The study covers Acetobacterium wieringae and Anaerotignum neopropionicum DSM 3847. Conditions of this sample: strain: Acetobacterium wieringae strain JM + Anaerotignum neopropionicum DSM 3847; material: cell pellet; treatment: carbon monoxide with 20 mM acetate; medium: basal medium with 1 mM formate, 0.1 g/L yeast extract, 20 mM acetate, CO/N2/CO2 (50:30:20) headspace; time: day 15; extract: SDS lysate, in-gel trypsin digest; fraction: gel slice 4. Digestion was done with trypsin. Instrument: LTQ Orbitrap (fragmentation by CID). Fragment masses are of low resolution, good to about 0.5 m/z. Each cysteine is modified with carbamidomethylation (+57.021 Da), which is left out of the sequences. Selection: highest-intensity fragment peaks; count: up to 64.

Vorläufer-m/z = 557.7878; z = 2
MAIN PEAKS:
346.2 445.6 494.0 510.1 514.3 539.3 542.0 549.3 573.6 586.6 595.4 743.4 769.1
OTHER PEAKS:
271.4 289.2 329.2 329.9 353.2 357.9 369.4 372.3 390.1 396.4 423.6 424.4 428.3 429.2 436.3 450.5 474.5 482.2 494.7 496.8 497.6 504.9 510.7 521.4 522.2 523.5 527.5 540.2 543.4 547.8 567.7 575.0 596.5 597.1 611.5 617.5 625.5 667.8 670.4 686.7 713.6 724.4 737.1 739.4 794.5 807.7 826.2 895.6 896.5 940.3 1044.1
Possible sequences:
1. [Gln->pyro-Glu]-QIM[Oxidation]GIQVGNR [99%]
Modifications: cyclisation to pyroglutamate on the N-terminus and oxidation on M3
Matched intensity: 60%
Bonds covered: 7 of 9
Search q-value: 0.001
Fragment ions: y2 at 289.2, y3-NH3 at 329.2, y3 at 346.2, b3 or y7²⁺ at 372.3, y4-NH3 at 428.3, b4 at 429.2, y8²⁺ or y4 at 445.6, a5 at 514.3, b5 at 542.0, y5 at 573.6, b6 at 670.4, y7 at 743.4, b7 at 769.1, b8 at 826.2, b9 at 940.3